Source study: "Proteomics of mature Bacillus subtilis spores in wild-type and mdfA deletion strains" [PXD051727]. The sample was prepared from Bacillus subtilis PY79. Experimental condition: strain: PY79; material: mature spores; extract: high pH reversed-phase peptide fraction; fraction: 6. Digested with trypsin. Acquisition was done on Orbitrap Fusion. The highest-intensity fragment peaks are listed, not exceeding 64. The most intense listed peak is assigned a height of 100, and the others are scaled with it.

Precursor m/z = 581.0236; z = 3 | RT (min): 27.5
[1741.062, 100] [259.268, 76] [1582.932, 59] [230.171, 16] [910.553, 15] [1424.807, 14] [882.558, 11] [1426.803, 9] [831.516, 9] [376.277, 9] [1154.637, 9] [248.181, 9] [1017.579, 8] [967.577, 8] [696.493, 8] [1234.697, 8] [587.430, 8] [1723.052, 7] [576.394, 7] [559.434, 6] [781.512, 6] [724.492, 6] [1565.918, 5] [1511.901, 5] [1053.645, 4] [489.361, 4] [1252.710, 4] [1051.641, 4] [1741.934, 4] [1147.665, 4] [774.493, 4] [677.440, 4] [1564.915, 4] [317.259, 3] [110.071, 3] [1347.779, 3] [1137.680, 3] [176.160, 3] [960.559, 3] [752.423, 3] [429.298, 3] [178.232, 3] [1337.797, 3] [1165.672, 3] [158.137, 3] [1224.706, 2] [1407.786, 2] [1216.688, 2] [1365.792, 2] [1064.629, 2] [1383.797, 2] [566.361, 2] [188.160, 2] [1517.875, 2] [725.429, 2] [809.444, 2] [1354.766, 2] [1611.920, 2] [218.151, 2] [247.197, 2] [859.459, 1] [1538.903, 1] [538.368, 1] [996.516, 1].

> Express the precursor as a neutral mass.
The neutral mass is 1740.049 Da, from (m/z − 1.00728) × 3.

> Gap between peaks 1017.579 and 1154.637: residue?
The separation is 137.058, consistent with histidine (H) at residue mass 137.059.

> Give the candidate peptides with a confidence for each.
[TMT6plex]-K[TMT6plex]HGEGPTSLK[TMT6plex]
Reliability: 99%

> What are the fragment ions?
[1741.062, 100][p] [259.268, 76][?] [1582.932, 59][?] [230.171, 16][tag ion] [910.553, 15][b4] [1424.807, 14][?] [882.558, 11][a4] [1426.803, 9][?] [831.516, 9][y6] [376.277, 9][y1] [1154.637, 9][y9] [248.181, 9][?] [1017.579, 8][y8] [967.577, 8][b5] [696.493, 8][a2] [1234.697, 8][b8-18] [587.430, 8][b1] [1723.052, 7][?] [576.394, 7][y3] [559.434, 6][a1] [781.512, 6][b3] [724.492, 6][b2] [1565.918, 5][?] [1511.901, 5][?] [1053.645, 4][?] [489.361, 4][y2] [1252.710, 4][b8] [1051.641, 4][?] [1741.934, 4][?] [1147.665, 4][b7-18] [774.493, 4][y5] [677.440, 4][y4] [1564.915, 4][?] [317.259, 3][?] [110.071, 3][imm H] [1347.779, 3][b9-18] [1137.680, 3][a7] [176.160, 3][?] [960.559, 3][y7] [752.423, 3][?] [429.298, 3][?] [178.232, 3][?] [1337.797, 3][a9] [1165.672, 3][b7] [158.137, 3][?] [1224.706, 2][a8] [1407.786, 2][?] [1216.688, 2][?] [1365.792, 2][b9] [1064.629, 2][b6] [1383.797, 2][?] [566.361, 2][?] [188.160, 2][?] [1517.875, 2][?] [725.429, 2][?] [809.444, 2][?] [1354.766, 2][?] [1611.920, 2][?] [218.151, 2][?] [247.197, 2][?] [859.459, 1][?] [1538.903, 1][?] [538.368, 1][?] [996.516, 1][?].

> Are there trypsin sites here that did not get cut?
Yes, 1; the enzyme did not cut after K1.